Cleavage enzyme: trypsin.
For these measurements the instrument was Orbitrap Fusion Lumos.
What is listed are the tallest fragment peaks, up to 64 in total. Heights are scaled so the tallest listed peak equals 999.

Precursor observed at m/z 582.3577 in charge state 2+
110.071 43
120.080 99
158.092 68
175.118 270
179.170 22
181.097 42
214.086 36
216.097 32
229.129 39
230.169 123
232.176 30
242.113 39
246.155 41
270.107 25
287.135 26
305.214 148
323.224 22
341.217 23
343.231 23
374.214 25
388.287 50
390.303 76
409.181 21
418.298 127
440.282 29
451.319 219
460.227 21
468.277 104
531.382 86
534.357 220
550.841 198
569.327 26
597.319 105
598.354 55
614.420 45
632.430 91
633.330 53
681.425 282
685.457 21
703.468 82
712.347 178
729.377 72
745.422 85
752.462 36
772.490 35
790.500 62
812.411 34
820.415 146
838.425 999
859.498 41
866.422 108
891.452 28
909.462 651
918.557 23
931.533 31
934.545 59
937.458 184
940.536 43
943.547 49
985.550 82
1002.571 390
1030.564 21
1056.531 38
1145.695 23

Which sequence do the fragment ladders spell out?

For the precursor at m/z 582.3577 in charge state 2+, the neutral mass is 1162.701 Da.

Beginning at water plus a proton (19.018), read the y ions from the C-terminus:
y1 175.118: +156.100 = R
y2 246.155: +71.037 = A
y3 374.214: +128.059 = Q
y 633.330: +259.116 = a mass that would fit C + R, or M + Q
What remains between the final y ion and the whole peptide (MH+)? 530.38 = perhaps L/I + L/I, after taking off the terminal +304.21

b ions, from the N-terminus, starting at a proton (1.007):
b1 418.298: +417.291 = L/I with the terminal +304.21
b2 531.382: +113.084 = L/I
b3 632.430: +101.048 = T
b4 703.468: +71.038 = A
b5 790.500: +87.032 = S
b6 918.557: +128.057 = Q
Delta (MH+ - H2O - last b): 227.14 = a mass that would fit A + R, or L/I + N, or Q + V

The matched sequence, [+304.2071]-LLTASQAR, has a theoretical mass of 1162.699 Da. These steps cannot tell L from I.

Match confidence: 0.99
Identified fragments: 158.092: y1-NH3, 175.118: y1, 229.129: y2-NH3, 246.155: y2, 305.214: cleaved tag, 374.214: y3, 390.303: a1, 418.298: b1, 531.382: b2, 614.420: b3-H2O, 632.430: b3, 633.330: y6, 685.457: b4-H2O, 703.468: b4, 772.490: b5-H2O, 790.500: b5, 918.557: b6